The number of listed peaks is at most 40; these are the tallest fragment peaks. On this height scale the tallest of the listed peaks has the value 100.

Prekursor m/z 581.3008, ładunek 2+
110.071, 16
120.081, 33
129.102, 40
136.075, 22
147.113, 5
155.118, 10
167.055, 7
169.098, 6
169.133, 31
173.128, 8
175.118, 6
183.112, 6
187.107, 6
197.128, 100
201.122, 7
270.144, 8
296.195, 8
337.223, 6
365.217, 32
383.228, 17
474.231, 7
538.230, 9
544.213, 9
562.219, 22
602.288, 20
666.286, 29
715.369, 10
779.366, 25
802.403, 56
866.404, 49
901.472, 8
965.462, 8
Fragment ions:
m/z 175.12: y1
m/z 538.23: y4
m/z 666.29: y5
m/z 779.37: y6
m/z 866.40: y7
m/z 965.46: y8
m/z 197.13: b2
m/z 296.20: b3
m/z 383.23: b4
m/z 602.29: y5-CH4SO
m/z 715.37: y6-CH4SO
m/z 802.40: y7-CH4SO
m/z 901.47: y8-CH4SO
m/z 474.23: y8-H2O 2+
m/z 365.22: b4-H2O
m/z 169.13: a2
m/z 169.10: int VS-H2O
m/z 173.13: int SI-CO
m/z 183.11: int SI-H2O
m/z 187.11: int VS
m/z 201.12: int SI
Top hit: [Delta:H(2)C(2)]-LGVSIQEM[Oxidation]SR (confidence 85%); or something unlisted (confidence 15%)
Mods: an acetaldehyde adduct on the N-terminus and oxidation on M8
Cleavages seen: 6 of 9
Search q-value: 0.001
Species: Vibrio cholerae
Observed mass: 1160.587 Da
Residues whose order the peaks leave open: L1-G2, E7-S9

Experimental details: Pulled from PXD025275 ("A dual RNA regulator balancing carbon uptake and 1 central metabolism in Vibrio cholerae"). Origin (species): Vibrio cholerae O1 biovar El Tor str. N16961. Experimental condition: material: cell lysate immunoprecipitate; genotype: wild type with empty vector control; treatment: anti-FLAG pull-down; medium: LB; time: mid-log phase. Proteins were subjected to digestion with trypsin. Acquisition details: instrument Q Exactive Plus, fragmentation HCD.